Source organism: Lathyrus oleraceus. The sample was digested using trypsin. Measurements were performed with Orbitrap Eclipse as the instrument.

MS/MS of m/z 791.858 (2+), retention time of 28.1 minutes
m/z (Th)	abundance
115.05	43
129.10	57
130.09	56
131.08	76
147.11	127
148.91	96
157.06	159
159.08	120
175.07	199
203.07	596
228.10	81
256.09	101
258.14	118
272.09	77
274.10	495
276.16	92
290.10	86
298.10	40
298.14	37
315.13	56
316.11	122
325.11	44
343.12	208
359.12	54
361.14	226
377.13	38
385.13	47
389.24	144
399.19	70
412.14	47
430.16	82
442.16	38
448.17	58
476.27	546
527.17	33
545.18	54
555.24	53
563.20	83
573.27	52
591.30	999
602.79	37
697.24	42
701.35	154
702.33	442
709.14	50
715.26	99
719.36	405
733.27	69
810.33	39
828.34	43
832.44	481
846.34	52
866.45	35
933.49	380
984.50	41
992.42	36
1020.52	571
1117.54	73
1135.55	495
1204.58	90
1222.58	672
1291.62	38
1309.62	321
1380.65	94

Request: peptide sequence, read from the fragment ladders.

Precursor neutral mass is 1581.701 Da (m/z 791.858, charge state 2+).

y-ion series, C-terminus onward, starting at 19.018 (water plus a proton):
y1 147.11: +128.09 = K
y2 276.16: +129.05 = E
y3 389.24: +113.08 = L/I
y4 476.27: +87.03 = S
y5 591.30: +115.03 = possibly D
y6 719.36: +128.06 = Q
y7 832.44: +113.08 = L/I
y8 933.49: +101.05 = T
y9 1020.52: +87.03 = S
y10 1135.55: +115.03 = D
y11 1222.58: +87.03 = S
y12 1309.62: +87.04 = S
y13 1380.65: +71.03 = A
From the final y ion to the full peptide (MH+): 202.06 = perhaps A + M, or D + S (order unknown)

b ions: N-terminus first, starting mass one proton (1.007):
b2 203.07: +202.06 = perhaps A + M, or D + S (order unknown)
b3 274.10: +71.03 = A
b4 361.14: +87.04 = S
b5 448.17: +87.03 = S
b6 563.20: +115.03 = D
b 992.42: +429.22 = an open gap

Together the steps give [gap 202.06]ASSDSTLQ[gap 115.03]SLEK, with each open stretch written as its mass. Any L could be I.

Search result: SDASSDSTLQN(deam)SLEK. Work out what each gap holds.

202.06 = SD (calculated 202.059)
115.03 = N(deam) (calculated 115.027)
Calculated mass 1581.701 Da; observed 1581.701 Da.

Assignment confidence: confident
Ions assigned: y5 = 591.30, y11 = 1222.58, b2 = 203.07, y9 = 1020.52, y4 = 476.27, b3 = 274.10, y10 = 1135.55, y7 = 832.44, y6-NH3 = 702.33, y6 = 719.36, y8 = 933.49, y12 = 1309.62, b4 = 361.14, b4-H2O = 343.12, a2 = 175.07, y6-H2O = 701.35, y3 = 389.24, y1 = 147.11, int AS = 159.08, y2-H2O = 258.14, b3-H2O = 256.09, y13 = 1380.65, y2 = 276.16, y11-H2O = 1204.58, int SSD = 290.10, b6 = 563.20, b5-H2O = 430.16, int SSD-H2O = 272.09, int AS-CO = 131.08, y10-H2O = 1117.54, b8-H2O = 733.27, b5 = 448.17, y1-H2O = 129.10, y1-NH3 = 130.09, b6-H2O = 545.18, b9-H2O = 846.34, int SSDS = 377.13, y11-H2O 2+ = 602.79, b10 = 992.42